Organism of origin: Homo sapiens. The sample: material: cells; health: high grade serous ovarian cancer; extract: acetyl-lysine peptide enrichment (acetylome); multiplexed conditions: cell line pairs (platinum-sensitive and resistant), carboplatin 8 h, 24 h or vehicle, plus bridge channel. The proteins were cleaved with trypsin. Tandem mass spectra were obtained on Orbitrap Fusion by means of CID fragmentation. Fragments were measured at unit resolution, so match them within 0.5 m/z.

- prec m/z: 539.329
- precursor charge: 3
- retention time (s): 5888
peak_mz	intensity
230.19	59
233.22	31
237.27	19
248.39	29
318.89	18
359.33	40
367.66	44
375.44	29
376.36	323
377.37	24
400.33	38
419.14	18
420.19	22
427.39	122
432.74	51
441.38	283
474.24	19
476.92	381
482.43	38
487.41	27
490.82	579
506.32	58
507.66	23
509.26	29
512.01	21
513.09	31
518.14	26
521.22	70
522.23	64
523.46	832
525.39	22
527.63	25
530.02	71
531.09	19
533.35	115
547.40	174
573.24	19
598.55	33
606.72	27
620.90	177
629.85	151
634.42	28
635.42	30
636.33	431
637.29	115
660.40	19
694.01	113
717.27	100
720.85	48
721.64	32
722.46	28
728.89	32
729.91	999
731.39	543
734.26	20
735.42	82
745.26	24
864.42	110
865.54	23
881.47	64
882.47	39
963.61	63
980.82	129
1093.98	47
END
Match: [TMT6plex]-SRGFGFVLFK[TMT6plex]
Chance of being right: 99%
Lower-ranked matches: none found
Modifications: a TMT 6/10/11-plex tag on the N-terminus and a TMT 6/10/11-plex tag on K10
Formula: C73[13C]8H124N16[15N]2O16
Theoretical neutral mass: 1614.9652 Da
Matched intensity: 47%
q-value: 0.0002
Observed mass: 1614.965 Da
Annotation: 376.36 (y1 +K[TMT6plex]), 523.46 (y2 +F), 636.33 (y3 +L), 735.42 (y4 +V), 734.26 (b5), 367.66 (b5(2+)), 881.47 (b6 +F), 441.38 (b6(2+)), 490.82 (b7(2+) +V), 547.40 (b8(2+) +L), 620.90 (b9(2+) +F), 506.32 (y2-17), 864.42 (b6-17), 533.35 (precursor-18(3+)), 377.37 (y1 isotope), 637.29 (y3 isotope)